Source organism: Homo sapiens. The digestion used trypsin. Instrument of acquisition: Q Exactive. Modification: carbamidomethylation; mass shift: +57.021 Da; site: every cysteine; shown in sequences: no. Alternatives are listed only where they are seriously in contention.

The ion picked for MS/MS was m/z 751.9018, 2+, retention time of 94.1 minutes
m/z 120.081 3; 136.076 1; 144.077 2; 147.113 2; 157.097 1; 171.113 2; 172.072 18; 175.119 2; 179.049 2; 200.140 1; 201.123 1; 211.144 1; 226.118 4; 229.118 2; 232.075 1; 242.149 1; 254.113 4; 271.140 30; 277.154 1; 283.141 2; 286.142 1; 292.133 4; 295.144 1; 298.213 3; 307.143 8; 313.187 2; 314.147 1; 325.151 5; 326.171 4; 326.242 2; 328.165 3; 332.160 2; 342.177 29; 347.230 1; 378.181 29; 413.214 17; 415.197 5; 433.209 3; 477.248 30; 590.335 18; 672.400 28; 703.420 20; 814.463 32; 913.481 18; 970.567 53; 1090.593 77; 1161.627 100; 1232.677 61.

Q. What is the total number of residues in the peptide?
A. The peptide has 14 residues.

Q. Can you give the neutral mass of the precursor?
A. 1501.789 Da, from (m/z − 1.00728) × 2.

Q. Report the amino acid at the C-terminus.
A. Residue: lysine (K).

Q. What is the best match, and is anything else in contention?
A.
1. (carb)-QVAASTAQLLVACK - 0.90

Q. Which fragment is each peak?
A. 144.077: a1 | 147.113: y1 | 171.113: VA internal | 172.072: b1 | 232.075: AC internal | 242.149: QL internal | 254.113: b2-NH3 | 271.140: b2 | 307.143: y2 | 313.187: AQL internal | 325.151: b3-NH3 | 326.242: LLV internal | 342.177: b3 | 378.181: y3 | 413.214: b4 | 477.248: y4 | 590.335: y5 | 703.420: y6 | 913.481: b9 | 1090.593: y10 | 1161.627: y11 | 1232.677: y12